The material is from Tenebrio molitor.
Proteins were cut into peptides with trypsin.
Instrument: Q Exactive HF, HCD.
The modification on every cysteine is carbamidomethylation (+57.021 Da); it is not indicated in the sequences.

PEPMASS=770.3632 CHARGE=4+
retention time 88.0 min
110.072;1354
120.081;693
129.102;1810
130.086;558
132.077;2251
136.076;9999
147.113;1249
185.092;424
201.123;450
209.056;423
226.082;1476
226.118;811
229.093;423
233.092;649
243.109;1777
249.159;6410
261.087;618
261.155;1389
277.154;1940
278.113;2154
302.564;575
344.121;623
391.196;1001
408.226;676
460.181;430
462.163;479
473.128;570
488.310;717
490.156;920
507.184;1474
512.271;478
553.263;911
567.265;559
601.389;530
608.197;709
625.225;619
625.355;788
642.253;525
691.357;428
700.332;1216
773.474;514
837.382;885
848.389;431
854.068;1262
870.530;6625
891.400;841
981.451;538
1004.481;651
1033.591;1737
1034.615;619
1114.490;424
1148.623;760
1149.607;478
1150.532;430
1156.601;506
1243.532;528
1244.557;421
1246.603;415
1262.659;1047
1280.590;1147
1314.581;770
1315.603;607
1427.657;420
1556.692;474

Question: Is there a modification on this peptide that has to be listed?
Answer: Nope.

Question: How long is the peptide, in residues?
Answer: It has 24 residues.

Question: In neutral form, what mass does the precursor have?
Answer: Evaluating 4 × (m/z − 1.00728) gives 3077.424 Da.

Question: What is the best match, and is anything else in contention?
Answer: YINQPSYYKDHIEIAENYHFYENK
ID confidence: confident

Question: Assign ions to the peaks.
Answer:
110.072: imm. H
120.081: imm. F
129.102: y1-H2O
130.086: y1-NH3
136.076: imm. Y
147.113: y1
185.092: PS internal
226.118: QP internal
243.109: NQ internal
249.159: a2
261.155: y2
277.154: b2
278.113: NY internal
391.196: b3
553.263: y4
700.332: y5
837.382: y6
848.389: b7-H2O
854.068: y20³⁺
1114.490: y8
1243.532: y9
1280.590: y20²⁺
1314.581: y10
1427.657: y11
1556.692: y12

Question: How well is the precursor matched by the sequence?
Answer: By calculation the m/z is 770.3622, which means an error of +1.3 ppm.

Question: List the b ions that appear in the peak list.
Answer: b2 and b3.

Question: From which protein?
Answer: Uncharacterized protein (GEV33_014427, A0A8J6H608), residues 40 to 63.